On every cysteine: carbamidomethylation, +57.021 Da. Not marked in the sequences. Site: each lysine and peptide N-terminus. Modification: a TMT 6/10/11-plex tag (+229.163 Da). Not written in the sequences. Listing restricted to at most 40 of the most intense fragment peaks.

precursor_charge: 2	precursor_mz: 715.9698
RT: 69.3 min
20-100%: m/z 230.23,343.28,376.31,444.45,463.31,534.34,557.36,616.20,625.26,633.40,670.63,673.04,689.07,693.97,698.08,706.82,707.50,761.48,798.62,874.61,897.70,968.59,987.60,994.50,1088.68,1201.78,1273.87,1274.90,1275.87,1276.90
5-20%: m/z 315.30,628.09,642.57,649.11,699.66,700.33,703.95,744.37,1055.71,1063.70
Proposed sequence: LTLLQVASK
Est. probability: 0.99
Modifications: only the fixed ones | Molecular formula: C60[13C]8H121N13[15N]2O17 | Calculated mass: 1429.9274 Da | Precursor error: -1.6 ppm | Intensity explained: 54% | Residues the ladder does not order: none
Ion assignments:
- 376.31: y1
- 463.31: y2
- 534.34: y3
- 633.40: y4
- 761.48: y5
- 874.61: y6
- 987.60: y7
- 1088.68: y8
- 343.28: b1
- 444.45: b2
- 557.36: b3
- 798.62: b5
- 897.70: b6
- 968.59: b7
- 1055.71: b8
- 744.37: y5-NH3
- 315.30: a1
- 642.57: a4
- 706.82: parent-H2O++

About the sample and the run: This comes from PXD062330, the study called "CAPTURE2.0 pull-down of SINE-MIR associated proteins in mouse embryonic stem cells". Sample species: Mus musculus. Sample details: strain: embryonic stem cells; material: cells; extract: CAPTURE2.0 biotin pull-down (biotinylated dCas9 with MIR-targeting sgRNAs). Digestion enzyme: trypsin. The spectra come from Orbitrap Eclipse, and fragmentation was by CID. Fragment m/z values are accurate only to about 0.5.